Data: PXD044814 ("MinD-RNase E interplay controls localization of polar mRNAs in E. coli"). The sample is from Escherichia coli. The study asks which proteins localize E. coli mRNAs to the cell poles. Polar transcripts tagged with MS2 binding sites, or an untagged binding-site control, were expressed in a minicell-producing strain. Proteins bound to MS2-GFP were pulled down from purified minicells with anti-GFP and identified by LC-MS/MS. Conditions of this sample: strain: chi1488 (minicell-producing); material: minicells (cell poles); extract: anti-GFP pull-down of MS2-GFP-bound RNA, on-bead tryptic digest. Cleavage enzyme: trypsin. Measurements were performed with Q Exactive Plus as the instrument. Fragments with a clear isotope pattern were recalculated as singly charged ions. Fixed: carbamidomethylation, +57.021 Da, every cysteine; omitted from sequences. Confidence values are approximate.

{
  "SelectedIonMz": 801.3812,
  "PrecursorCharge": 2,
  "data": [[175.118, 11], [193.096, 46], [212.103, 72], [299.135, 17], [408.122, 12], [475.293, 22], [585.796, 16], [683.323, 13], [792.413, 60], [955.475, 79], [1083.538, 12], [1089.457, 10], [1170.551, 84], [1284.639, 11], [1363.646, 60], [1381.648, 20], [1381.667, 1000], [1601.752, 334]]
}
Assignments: y12 1381.667, parent 1601.752, y8 955.475, int(PN) 212.103, y12-H2O 1363.646, y7 792.413, a2 193.096, y4 475.293, int(PNS) 299.135, y10^2 585.796, y9 1083.538, y1 175.118, y11 1284.639
Leading candidate: GYPNSQYTTDATKR, high
Share of listed intensity explained: 93% | Cleavages seen: 8 of 13 | Organism: Escherichia coli | Stretches of unproven order: G1-Y2, T8-D10, A11-K13